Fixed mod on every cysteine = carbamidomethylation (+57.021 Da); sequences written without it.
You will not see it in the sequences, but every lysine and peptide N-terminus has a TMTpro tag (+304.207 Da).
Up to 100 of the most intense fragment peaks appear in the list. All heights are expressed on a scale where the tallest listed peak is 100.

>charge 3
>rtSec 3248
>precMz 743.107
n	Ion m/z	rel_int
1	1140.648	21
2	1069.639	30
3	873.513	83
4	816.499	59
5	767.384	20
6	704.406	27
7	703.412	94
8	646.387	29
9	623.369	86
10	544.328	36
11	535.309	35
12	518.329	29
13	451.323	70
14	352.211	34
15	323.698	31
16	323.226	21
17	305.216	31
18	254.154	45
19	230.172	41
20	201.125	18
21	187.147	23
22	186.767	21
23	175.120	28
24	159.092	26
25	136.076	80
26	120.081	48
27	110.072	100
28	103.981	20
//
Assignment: NVQGLGITIAGYIGDK [0.99]
PTMs: only the fixed ones
Elemental formula: C88[13C]14H169N21[15N]4O29
Monoisotopic mass: 2226.2869 Da
Intensity explained: 52%
Bonds covered: 8 of 15
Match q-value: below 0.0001
From protein: Multiple PDZ domain protein (Mpdz, Q8VBX6)
Neutral mass: 2226.299 Da
Residues whose order the peaks leave open: N1-V2, I7-T8, I9-I13, G14-D15
Assignments: 136.08: immonium Y, 305.22: cleaved tag, 451.32: y1, 518.33: b2, 623.37: y3, 646.39: b3, 703.41: b4, 816.50: b5, 873.51: b6, 1069.64: b8-H2O, 1140.65: y8

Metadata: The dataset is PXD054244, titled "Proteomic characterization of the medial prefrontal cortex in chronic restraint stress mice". Species of origin: Mus musculus. Chronic restraint stress was used to model depression in mice, and proteins of the medial prefrontal cortex were compared between stressed and control mice by TMT-labelled quantitative proteomics. Differential proteins were analysed for functional enrichment, pointing to synaptic function, autophagy and Wnt2b/beta-catenin signalling. Sample conditions: material: medial prefrontal cortex. Proteins were proteolysed with trypsin. Run on Orbitrap Fusion Lumos.